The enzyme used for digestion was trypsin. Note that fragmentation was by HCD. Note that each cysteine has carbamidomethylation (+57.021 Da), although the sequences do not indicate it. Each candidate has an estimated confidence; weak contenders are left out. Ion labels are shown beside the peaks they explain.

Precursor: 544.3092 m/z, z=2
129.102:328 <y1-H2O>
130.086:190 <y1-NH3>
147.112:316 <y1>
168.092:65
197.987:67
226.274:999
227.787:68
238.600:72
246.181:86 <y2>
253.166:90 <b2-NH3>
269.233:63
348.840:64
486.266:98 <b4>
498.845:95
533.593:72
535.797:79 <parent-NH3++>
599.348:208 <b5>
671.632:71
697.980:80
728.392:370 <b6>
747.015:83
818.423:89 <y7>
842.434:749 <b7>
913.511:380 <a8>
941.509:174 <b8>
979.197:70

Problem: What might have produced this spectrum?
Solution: IRSEIENVK
Confidence in the match: firm, 99%
Other candidates: nothing close

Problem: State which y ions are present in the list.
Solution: y1, y2 and y7.

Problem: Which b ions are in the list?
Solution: b4, b5, b6, b7 and b8.